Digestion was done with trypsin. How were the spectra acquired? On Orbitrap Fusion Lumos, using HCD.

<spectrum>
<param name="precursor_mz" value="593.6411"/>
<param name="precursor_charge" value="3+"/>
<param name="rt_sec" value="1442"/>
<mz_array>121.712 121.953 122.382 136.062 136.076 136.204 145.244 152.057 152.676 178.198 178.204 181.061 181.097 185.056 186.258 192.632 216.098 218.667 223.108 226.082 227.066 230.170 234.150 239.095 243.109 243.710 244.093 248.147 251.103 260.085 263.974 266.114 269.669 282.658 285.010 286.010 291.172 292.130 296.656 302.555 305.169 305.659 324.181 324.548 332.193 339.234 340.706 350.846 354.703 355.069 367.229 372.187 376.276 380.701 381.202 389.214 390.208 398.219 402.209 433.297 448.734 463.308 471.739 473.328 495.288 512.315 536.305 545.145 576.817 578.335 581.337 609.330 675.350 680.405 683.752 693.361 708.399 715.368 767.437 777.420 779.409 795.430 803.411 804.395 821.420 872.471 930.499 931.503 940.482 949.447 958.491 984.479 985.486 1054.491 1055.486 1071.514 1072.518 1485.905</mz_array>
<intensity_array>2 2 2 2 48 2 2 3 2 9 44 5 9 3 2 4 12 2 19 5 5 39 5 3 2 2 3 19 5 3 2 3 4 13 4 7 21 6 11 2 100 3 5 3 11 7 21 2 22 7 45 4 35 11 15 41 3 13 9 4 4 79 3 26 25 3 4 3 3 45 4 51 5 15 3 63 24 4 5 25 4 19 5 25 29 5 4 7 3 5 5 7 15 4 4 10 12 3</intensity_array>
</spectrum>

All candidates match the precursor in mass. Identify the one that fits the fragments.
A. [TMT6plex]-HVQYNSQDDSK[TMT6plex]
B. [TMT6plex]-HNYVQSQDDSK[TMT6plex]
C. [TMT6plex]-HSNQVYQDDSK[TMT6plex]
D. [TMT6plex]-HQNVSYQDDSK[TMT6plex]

Select D ([TMT6plex]-HQNVSYQDDSK[TMT6plex]). Matching b and y ions: 7 for A, 7 for B, 10 for C and 17 for D.

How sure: near certain, 99%
Assignments:
| m/z | ion |
|---|---|
| 376.276 | y1 |
| 463.308 | y2 |
| 578.335 | y3 |
| 693.361 | y4 |
| 821.420 | y5 |
| 984.479 | y6 |
| 1071.514 | y7 |
| 367.229 | b1 |
| 495.288 | b2 |
| 248.147 | b2^2 |
| 609.330 | b3 |
| 305.169 | b3^2 |
| 708.399 | b4 |
| 354.703 | b4^2 |
| 795.430 | b5 |
| 398.219 | b5^2 |
| 958.491 | b6 |
| 675.350 | y4-H2O |
| 803.411 | y5-H2O |
| 804.395 | y5-NH3 |
| 402.209 | y5-H2O^2 |
| 1054.491 | y7-NH3 |
| 296.656 | b3-NH3^2 |
| 777.420 | b5-H2O |
| 389.214 | b5-H2O^2 |
| 940.482 | b6-H2O |
| 339.234 | a1 |
| 581.337 | a3 |
| 680.405 | a4 |
| 767.437 | a5 |
| 930.499 | a6 |
| 216.098 | int. QD-CO |
| 223.108 | int. SY-CO |
| 243.109 | int. QN |
| 244.093 | int. QD |
| 251.103 | int. SY |
| 292.130 | int. YQ |
| 136.076 | immonium Y |
| 230.170 | whole tag |
| 1055.486 | y7-NH3 M+1 |
| 1072.518 | y7 M+1 |